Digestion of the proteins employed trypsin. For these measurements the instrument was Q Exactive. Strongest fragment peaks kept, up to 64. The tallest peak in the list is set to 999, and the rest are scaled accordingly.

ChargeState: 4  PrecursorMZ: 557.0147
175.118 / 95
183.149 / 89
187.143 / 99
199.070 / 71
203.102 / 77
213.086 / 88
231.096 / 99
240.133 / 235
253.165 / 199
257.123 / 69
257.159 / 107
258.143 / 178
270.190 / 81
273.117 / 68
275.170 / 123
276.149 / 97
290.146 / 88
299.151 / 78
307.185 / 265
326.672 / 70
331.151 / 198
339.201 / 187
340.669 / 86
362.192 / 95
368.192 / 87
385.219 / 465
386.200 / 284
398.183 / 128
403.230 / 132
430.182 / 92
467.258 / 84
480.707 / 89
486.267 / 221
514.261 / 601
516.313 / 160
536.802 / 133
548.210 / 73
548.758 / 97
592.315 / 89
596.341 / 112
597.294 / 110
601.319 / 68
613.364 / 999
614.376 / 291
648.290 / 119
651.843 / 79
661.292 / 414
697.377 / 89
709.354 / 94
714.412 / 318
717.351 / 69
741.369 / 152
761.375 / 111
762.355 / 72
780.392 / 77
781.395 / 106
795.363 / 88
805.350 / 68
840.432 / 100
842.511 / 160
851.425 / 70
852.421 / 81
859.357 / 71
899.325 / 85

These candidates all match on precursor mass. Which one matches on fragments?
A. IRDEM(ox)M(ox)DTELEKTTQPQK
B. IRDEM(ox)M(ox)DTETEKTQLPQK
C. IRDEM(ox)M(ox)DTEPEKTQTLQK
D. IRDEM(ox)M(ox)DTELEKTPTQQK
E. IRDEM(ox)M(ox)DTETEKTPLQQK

E, that is, IRDEM(ox)M(ox)DTETEKTPLQQK. Matched b and y ions by option: 10 for A, 14 for B, 10 for C, 11 for D and 16 for E.

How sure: firm, 99%
Fragment assignments: 203.102 = internal-TE-CO; 213.086 = internal-TE-H2O; 231.096 = internal-TE; 253.165 = b2-NH3+; 257.123 = internal-QQ; 257.159 = y2-H2O+; 258.143 = y2-NH3+; 270.190 = b2+; 275.170 = y2+; 307.185 = y5++; 331.151 = b5++; 339.201 = internal-PLQ; 368.192 = b3-NH3+; 385.219 = b3+; 386.200 = y3-NH3+; 403.230 = y3+; 467.258 = internal-PLQQ; 486.267 = a4+; 514.261 = b4+; 516.313 = y4+; 536.802 = y9++; 548.210 = internal-RDEM(ox); 592.315 = y10-H2O++; 596.341 = y5-NH3+; 597.294 = b5-CH4SO+; 601.319 = y10++; 613.364 = y5+; 651.843 = y11++; 661.292 = b5+; 697.377 = y6-NH3+; 709.354 = y12++; 714.412 = y6+; 842.511 = y7+; 859.357 = b7-CH4SO+